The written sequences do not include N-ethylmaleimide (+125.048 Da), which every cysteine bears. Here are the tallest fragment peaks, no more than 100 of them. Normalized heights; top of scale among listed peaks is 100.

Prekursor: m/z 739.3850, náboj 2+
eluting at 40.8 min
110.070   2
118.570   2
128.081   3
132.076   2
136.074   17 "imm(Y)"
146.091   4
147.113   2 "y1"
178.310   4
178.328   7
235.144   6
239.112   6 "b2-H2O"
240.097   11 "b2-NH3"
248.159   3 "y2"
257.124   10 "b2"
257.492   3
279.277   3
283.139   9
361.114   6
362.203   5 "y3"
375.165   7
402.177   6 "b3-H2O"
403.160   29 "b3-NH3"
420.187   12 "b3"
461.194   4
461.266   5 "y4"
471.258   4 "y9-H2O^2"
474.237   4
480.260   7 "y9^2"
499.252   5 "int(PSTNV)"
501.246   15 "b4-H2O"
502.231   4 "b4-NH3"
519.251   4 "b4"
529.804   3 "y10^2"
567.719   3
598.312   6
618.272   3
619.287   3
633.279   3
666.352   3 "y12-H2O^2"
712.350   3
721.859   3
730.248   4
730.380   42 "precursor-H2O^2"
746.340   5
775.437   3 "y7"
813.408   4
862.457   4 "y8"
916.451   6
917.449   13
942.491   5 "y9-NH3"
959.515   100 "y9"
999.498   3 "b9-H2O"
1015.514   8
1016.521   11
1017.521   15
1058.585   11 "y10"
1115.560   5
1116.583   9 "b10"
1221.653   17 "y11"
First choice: QQYVPSTNVVNTK, 99%
Modified residues: none
Error: -1.2 ppm
Bonds covered: 9 of 12
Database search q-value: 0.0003

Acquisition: Species listed for the study: Yarrowia lipolytica and Rhodotorula toruloides. Sample conditions: strain: IFO0880; material: cells; method: label-free data-dependent acquisition, Orbitrap Fusion Lumos. Protein digestion was performed with trypsin. Peptide fragmentation: HCD.